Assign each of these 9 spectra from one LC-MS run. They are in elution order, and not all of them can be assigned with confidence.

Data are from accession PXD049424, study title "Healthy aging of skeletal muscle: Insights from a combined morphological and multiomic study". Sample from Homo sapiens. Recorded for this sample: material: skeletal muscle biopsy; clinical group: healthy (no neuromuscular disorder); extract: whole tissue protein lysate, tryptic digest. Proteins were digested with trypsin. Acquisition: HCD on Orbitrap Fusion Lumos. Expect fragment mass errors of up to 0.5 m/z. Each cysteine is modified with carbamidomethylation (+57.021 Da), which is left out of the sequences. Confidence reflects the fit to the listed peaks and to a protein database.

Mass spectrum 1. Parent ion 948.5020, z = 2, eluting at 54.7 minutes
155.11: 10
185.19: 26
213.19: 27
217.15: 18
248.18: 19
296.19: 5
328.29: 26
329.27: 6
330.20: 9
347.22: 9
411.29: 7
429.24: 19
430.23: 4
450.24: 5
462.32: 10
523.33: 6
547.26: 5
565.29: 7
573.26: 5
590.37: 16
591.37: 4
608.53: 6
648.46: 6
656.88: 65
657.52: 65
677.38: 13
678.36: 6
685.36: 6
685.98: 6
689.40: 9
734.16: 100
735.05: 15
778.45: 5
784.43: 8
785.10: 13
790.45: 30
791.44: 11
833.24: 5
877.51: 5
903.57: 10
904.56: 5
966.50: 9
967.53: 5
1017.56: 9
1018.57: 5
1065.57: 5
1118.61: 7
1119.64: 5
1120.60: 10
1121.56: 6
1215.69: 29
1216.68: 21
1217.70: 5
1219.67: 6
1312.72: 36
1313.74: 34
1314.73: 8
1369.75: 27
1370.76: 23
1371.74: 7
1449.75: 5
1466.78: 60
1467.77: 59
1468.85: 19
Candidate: VLDTPGPPTN[Deamidated]ITVQDVTK
Probability correct: 0.80
Also possible: VLDTPGPPTNITVQDVTK at M+1 (0.05)
The 1 Da shift has two readings: isotope or deamidation.
Matched peaks (best match): {"y(14)++": 734.16, "y(12)++": 657.52, "y(14)+": 1467.77, "y(12)+": 1313.74, "y(7)+": 790.45, "b(2)+": 213.19, "a(2)+": 185.19, "b(3)+": 328.29, "y(13)+": 1370.76, "y(11)+": 1216.68, "y(2)+": 248.18, "b(4)+": 429.24, "y(14)+ iso1": 1468.85, "y(5)+": 590.37, "y(15)++": 785.10, "y(7)+ iso1": 791.44, "y(4)+": 462.32, "y(8)+": 903.57, "y(3)-NH3+": 330.20, "y(3)+": 347.22, "y(6)+": 689.40, "y(12)+ iso1": 1314.73, "b(4)-H2O+": 411.29, "b(6)-H2O+": 565.29, "y(13)+ iso1": 1371.74, "y(12)-H2O++": 648.46, "y(13)++": 685.98, "y(8)+ iso1": 904.56, "y(14)-H2O+": 1449.75, "y(11)+ iso1": 1217.70, "y(5)-NH3+": 573.26, "b(4)+ iso1": 430.23, "y(5)+ iso1": 591.37}

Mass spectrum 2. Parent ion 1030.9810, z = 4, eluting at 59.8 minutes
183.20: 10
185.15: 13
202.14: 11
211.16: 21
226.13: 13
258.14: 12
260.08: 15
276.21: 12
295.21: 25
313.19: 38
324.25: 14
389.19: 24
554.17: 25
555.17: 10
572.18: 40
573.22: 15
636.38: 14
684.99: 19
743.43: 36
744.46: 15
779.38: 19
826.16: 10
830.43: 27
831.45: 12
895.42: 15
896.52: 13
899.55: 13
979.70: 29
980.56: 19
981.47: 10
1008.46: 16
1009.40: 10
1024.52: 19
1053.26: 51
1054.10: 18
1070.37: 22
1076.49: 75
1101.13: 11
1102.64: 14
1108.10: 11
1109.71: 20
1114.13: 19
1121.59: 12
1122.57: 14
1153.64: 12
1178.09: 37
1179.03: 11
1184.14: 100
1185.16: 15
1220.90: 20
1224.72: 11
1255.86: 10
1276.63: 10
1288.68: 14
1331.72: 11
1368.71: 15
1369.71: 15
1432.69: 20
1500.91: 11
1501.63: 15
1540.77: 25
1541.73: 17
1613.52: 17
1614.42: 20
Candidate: SGDPSQPLLPQ[Deamidated]HSSLETQLFCEQGDGGTEGHSPSGILEK
Probability correct: 0.40
Also possible: SGDPSQPLLPQHSSLETQLFCEQ[Deamidated]GDGGTEGHSPSGILEK (0.20); SGDPSQPLLPQHSSLETQ[Deamidated]LFCEQGDGGTEGHSPSGILEK (0.15); SGDPSQPLLPQHSSLETQLFCEQGDGGTEGHSPSGILEK at M+1 (0.10)
Matched peaks (best match): {"y(33)+++": 1184.14, "y(30)+++": 1076.49, "y(20)++": 1053.26, "b(6)+": 572.18, "y(33)-H2O+++": 1178.09, "y(7)+": 743.43, "y(19)++": 979.70, "y(8)+": 830.43, "y(16)+": 1540.77, "b(6)-H2O+": 554.17, "y(3)+": 389.19, "b(14)+": 1432.69, "y(21)++": 1109.71, "y(14)++": 684.99, "y(31)+++": 1114.13, "y(10)+": 1024.52, "y(16)+ iso1": 1541.73, "y(7)+ iso1": 744.46, "y(14)+": 1368.71, "b(3)+": 260.08, "b(6)+ iso1": 573.22, "b(9)+": 895.42, "y(14)+ iso1": 1369.71, "y(24)++": 1288.68, "y(18)++": 899.55, "y(2)+": 276.21, "b(11)+": 1121.59, "y(11)+ or b(21)-H2O++": 1153.64, "y(8)+ iso1": 831.45, "y(2)-H2O+": 258.14, "y(28)++": 1500.91, "y(35)+++": 1255.86}

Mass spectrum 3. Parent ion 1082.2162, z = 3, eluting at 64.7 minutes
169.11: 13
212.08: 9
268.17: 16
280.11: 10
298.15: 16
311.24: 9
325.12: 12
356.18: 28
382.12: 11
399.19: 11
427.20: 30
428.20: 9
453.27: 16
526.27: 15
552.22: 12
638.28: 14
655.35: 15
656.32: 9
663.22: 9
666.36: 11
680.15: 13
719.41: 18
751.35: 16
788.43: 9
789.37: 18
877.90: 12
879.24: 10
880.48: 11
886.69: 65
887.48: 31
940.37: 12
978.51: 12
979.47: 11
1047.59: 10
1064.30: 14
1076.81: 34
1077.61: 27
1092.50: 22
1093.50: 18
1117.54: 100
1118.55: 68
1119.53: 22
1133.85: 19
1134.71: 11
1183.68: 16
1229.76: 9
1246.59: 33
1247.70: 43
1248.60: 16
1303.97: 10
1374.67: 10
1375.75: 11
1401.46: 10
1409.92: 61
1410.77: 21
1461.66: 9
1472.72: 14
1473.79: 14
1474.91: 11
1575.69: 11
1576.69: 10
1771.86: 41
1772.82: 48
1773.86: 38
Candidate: APEEPNIQVN[Deamidated]PLGIPVNSKEPEEVATCVGR
Probability correct: 0.35
Also possible: APEEPNIQVNPLGIPVN[Deamidated]SKEPEEVATCVGR (0.35); APEEPNIQVNPLGIPVNSKEPEEVATCVGR at M+1 (0.15); APEEPNIQ[Deamidated]VNPLGIPVNSKEPEEVATCVGR (0.05)
Matched peaks (best match): {"y(10)+": 1117.54, "y(10)+ iso1": 1118.55, "y(16)++": 886.69, "y(26)++": 1409.92, "y(16)+ iso1": 1772.82, "y(23)++": 1247.70, "y(16)+": 1771.86, "y(20)++": 1076.81, "y(11)+": 1246.59, "b(4)+": 427.20, "y(22)+++": 789.37, "y(22)++": 1183.68, "b(3)+": 298.15, "b(7)+": 751.35, "b(6)+": 638.28, "b(2)+": 169.11, "b(9)+": 978.51, "y(26)+++": 940.37, "y(16)-NH3++ or y(16)-H2O++": 877.90, "a(4)+": 399.19, "y(14)+": 1575.69, "y(12)+": 1374.67, "y(14)+ iso1": 1576.69, "b(3)-H2O+": 280.11, "y(13)+": 1461.66, "y(6)+": 663.22, "y(14)++": 788.43, "b(4)+ iso1": 428.20}

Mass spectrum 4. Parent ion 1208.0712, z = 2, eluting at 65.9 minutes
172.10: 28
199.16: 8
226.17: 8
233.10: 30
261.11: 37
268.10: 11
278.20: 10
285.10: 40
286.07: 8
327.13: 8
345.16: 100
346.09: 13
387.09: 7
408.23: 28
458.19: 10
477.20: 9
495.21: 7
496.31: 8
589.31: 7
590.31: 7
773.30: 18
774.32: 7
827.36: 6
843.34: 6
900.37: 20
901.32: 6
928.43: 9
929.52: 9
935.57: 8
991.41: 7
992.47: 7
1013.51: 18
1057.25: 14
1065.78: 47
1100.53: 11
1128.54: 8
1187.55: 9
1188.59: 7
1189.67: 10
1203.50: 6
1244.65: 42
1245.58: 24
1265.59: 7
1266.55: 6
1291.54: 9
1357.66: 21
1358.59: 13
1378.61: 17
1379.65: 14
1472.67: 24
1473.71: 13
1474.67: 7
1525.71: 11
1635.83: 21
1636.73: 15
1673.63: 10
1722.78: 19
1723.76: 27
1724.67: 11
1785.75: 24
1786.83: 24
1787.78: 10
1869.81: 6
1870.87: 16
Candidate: NGLPYFSYDLGSGDTHTMIPTK at M+1
Probability correct: 0.99
Matched peaks: {"y(3)+": 345.16, "y(19)++": 1065.78, "y(12)+": 1244.65, "b(3)+": 285.10, "b(2)+": 172.10, "y(14)+": 1472.67, "y(12)+ iso1": 1245.58, "y(13)+": 1357.66, "y(15)+": 1635.83, "y(16)+": 1722.78, "y(15)+ iso1": 1636.73, "y(13)+ iso1": 1358.59, "y(14)+ iso1": 1473.71, "b(3)-NH3+": 268.10, "y(10)+": 1100.53, "y(4)+": 458.19, "y(11)+": 1187.55, "y(8)+": 928.43, "y(17)++": 935.57, "y(3)-H2O+": 327.13, "y(5)+": 589.31, "y(11)+ iso1": 1188.59, "y(17)+": 1869.81, "y(7)+": 827.36}

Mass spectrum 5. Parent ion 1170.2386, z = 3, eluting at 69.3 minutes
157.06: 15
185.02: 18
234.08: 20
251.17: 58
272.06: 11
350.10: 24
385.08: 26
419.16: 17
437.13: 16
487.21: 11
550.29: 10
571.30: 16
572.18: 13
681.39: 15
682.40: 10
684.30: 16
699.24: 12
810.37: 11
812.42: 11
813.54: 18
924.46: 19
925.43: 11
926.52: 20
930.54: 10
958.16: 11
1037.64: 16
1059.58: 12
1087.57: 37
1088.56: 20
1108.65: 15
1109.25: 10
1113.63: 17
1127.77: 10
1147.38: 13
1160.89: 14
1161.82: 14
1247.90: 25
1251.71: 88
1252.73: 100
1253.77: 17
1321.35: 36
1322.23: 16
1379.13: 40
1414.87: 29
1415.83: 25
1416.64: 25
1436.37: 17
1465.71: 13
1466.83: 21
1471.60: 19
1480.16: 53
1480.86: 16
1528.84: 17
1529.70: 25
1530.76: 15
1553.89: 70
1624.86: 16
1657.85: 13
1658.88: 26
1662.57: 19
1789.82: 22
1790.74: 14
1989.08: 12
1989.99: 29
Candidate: ALSMFSDDFGSFMRPHSEPLAFPARPGGAGNIK at M+1
Probability correct: 0.35
Matched peaks: {"y(28)++": 1480.16, "y(26)++": 1379.13, "y(25)++": 1321.35, "b(4)-H2O+": 385.08, "y(24)++": 1247.90, "y(31)++": 1662.57, "b(2)+": 185.02, "y(27)++": 1436.37, "y(11)+": 1037.64, "b(31)++": 1624.86, "y(31)+++": 1108.65, "a(2)+": 157.06, "y(15)+": 1465.71, "b(3)+": 272.06, "b(5)+": 550.29}

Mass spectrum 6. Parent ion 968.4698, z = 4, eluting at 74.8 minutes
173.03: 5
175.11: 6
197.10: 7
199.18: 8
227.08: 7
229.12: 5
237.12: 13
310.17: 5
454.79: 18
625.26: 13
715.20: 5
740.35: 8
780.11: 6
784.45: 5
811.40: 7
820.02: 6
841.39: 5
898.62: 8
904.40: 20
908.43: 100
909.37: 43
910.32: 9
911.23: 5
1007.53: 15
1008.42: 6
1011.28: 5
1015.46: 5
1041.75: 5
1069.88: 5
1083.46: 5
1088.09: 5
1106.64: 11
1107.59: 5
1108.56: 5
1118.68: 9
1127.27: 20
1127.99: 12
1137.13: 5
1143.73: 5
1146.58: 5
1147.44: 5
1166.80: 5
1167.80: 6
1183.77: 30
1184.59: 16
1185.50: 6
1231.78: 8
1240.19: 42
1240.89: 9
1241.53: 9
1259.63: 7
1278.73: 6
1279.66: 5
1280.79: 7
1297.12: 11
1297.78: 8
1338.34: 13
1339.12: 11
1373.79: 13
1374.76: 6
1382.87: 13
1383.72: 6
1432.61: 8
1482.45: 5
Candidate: LLEEDDHYMINEDQQGGHQLIITAVVPADMGVYR at M+1
Probability correct: 0.85
Matched peaks: {"y(8)+": 908.43, "y(8)+ iso1": 909.37, "b(21)++": 1240.19, "b(20)++": 1183.77, "y(21)++ or b(19)++": 1127.27, "y(8)++": 454.79, "y(9)+": 1007.53, "y(5)+": 625.26, "b(24)++": 1382.87, "b(23)-H2O++": 1338.34, "y(10)+": 1106.64, "b(10)-H2O+": 1241.53, "y(6)+": 740.35, "b(25)++": 1432.61, "a(2)+": 199.18, "b(23)+++": 898.62, "y(7)+": 811.40, "b(10)+": 1259.63, "b(2)+": 227.08, "y(9)+ iso1": 1008.42, "y(12)+": 1278.73, "y(1)+": 175.11, "b(8)+": 1015.46, "b(6)+": 715.20, "y(12)+ iso1": 1279.66, "y(10)+ iso1": 1107.59, "b(9)+": 1146.58}

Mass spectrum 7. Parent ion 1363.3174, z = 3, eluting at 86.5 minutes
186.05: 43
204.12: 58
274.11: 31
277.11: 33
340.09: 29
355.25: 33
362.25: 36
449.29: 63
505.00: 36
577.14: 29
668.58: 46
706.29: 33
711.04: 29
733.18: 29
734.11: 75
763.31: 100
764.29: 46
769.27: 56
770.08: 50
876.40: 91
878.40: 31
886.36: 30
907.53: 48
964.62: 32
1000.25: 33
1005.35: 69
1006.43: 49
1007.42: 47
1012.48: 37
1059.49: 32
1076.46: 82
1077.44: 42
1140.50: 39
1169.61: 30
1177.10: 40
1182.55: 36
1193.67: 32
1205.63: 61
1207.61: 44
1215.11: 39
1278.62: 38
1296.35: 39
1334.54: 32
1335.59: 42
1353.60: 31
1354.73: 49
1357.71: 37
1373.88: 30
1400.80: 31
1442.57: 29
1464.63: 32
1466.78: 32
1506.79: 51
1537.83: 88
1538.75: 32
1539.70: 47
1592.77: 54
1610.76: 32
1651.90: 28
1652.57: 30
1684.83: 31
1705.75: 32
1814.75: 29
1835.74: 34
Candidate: RPTPPASGNEMTNLAFELDPLELEEEEAELGEQSGSAK at M+2
Probability correct: 0.98
Matched peaks: {"y(8)+": 763.31, "y(9)+": 876.40, "b(15)+": 1537.83, "y(11)+": 1076.46, "b(14)++": 734.11, "y(10)+": 1005.35, "y(5)+": 449.29, "y(12)+": 1205.63, "b(15)++": 769.27, "y(15)+": 1592.77, "y(10)+ iso1": 1006.43, "b(17)++": 907.53, "y(11)+ iso1": 1077.44, "b(13)-H2O+": 1335.59, "y(4)+": 362.25, "b(3)+": 355.25, "y(7)+": 706.29, "y(16)+": 1705.75, "b(14)+": 1466.78, "b(15)+ iso1": 1538.75, "y(13)+": 1334.54, "b(16)+": 1684.83, "b(13)+": 1353.60, "b(9)+": 878.40, "y(30)-H2O++": 1652.57, "y(6)+": 577.14}

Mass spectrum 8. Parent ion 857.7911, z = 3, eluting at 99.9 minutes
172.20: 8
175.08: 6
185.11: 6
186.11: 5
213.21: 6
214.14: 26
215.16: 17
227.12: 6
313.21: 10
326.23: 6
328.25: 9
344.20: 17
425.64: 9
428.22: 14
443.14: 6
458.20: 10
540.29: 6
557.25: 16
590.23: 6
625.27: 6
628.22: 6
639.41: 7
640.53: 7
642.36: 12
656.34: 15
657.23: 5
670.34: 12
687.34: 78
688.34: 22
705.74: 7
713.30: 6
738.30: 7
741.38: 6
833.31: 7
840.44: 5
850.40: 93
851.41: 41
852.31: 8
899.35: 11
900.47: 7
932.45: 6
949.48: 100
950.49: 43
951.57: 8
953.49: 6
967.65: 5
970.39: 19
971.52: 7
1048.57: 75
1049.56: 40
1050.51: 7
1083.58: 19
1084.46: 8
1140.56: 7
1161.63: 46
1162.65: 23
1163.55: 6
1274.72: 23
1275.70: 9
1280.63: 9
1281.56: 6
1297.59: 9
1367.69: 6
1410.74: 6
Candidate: VNVDEVGGEALGR[Deamidated]LLVVYPWTQR
Probability correct: 0.90
Matched peaks: {"y(7)+": 949.48, "y(6)+": 850.40, "y(5)+": 687.34, "y(8)+": 1048.57, "y(9)+": 1161.63, "y(7)+ iso1": 950.49, "y(6)+ iso1": 851.41, "y(8)+ iso1": 1049.56, "b(2)+": 214.14, "y(10)+": 1274.72, "y(9)+ iso1": 1162.65, "y(5)+ iso1": 688.34, "b(10)+": 970.39, "b(11)+": 1083.58, "y(5)++": 344.20, "b(5)+": 557.25, "b(6)+": 656.34, "b(4)+": 428.22, "y(5)-NH3+": 670.34, "b(9)+": 899.35, "b(3)+": 313.21, "b(13)-NH3+": 1280.63, "y(10)+ iso1": 1275.70, "y(6)++": 425.64, "b(13)+": 1297.59, "b(11)+ iso1": 1084.46, "b(12)+": 1140.56, "b(9)+ iso1": 900.47, "y(6)-NH3+": 833.31, "b(10)+ iso1": 971.52, "b(7)+": 713.30, "b(5)-NH3+": 540.29, "y(1)+": 175.08, "b(13)-NH3+ iso1": 1281.56, "b(14)+": 1410.74, "b(10)-NH3+": 953.49, "y(4)+": 590.23, "y(7)-NH3+": 932.45, "b(6)+ iso1": 657.23}

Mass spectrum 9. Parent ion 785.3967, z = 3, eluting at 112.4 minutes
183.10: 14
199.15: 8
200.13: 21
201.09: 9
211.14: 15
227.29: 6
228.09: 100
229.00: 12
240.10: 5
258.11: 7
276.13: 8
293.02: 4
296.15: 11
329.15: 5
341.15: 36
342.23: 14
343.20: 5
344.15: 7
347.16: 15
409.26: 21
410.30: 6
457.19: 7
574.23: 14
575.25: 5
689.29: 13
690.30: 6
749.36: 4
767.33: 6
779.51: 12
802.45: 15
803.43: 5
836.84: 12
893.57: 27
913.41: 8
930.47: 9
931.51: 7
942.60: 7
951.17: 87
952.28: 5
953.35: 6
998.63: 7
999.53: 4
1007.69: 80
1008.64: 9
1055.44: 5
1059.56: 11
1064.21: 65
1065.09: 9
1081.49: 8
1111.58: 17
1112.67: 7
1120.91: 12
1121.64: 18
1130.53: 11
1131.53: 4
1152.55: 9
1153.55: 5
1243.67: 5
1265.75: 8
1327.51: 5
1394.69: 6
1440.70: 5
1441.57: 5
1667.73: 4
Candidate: LNLLDLDYELAEQLDNIAEK with a sodium ion in place of a proton (+21.982 Da); the site is not settled
Probability correct: 0.90
Matched peaks: {"b(2)+": 228.09, "y(16)++": 951.17, "y(17)++": 1007.69, "y(18)++": 1064.21, "b(3)+": 341.15, "y(15)++": 893.57, "a(2)+": 200.13, "b(9)+": 1111.58, "b(2)-NH3+": 211.14, "y(3)+": 347.16, "y(7)+": 802.45, "y(5)+": 574.23, "y(6)+": 689.29, "parent-H2O+++": 779.51, "y(14)++": 836.84, "y(19)++": 1120.91, "y(10)+": 1130.53, "y(9)+": 1059.56, "y(8)+": 930.47, "y(8)-NH3+": 913.41, "y(2)+": 276.13, "y(2)-H2O+": 258.11, "b(9)+ iso1": 1112.67, "y(17)-H2O++": 998.63, "y(6)+ iso1": 690.30, "y(7)+ iso1": 803.43, "y(5)+ iso1": 575.25, "y(3)-H2O+": 329.15, "y(11)+": 1243.67, "y(10)+ iso1": 1131.53}